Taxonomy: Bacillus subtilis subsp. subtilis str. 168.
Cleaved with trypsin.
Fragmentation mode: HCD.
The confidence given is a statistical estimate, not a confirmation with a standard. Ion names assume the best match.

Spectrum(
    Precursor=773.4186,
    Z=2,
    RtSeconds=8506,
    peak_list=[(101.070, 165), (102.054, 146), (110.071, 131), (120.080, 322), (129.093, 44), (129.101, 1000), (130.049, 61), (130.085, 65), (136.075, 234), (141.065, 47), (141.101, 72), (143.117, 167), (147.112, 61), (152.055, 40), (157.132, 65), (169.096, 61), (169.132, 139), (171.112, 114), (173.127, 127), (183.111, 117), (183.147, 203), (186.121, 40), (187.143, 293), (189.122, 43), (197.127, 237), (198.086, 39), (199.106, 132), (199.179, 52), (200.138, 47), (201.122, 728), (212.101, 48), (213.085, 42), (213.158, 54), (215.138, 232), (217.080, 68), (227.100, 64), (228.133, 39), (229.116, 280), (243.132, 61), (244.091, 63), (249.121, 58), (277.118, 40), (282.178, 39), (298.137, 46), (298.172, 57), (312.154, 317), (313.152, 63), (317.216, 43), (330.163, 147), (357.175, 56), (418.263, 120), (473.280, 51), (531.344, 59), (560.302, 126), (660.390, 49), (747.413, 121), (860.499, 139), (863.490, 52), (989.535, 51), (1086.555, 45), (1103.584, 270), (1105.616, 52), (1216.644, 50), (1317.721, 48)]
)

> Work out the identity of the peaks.
Imm-E: 102.054
y(1)-H2O: 129.101
y(1)-NH3: 130.085
y(1): 147.112
a(2): 201.122
b(2): 229.116
b(3)-H2O: 312.154
y(3): 317.216
b(3): 330.163
int INE: 357.175
y(4): 418.263
y(5): 531.344
y(6): 660.390
y(7): 747.413
y(8): 860.499
y(9): 989.535
y(10)-NH3: 1086.555
y(10): 1103.584
y(12): 1317.721

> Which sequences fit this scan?
DITINELSEITGIK (0.99)

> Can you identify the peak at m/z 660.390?
m/z 660.390, ion y(6), the last 6 residues (EITGIK), charge 1+.

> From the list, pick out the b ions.
b2 and b3.

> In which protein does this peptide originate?
SPbeta prophage-derived uncharacterized HTH-type transcriptional regulator YopS (yopS, O34766), residues 19 to 32.

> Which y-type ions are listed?
y1, y3, y4, y5, y6, y7, y8, y9, y10 and y12.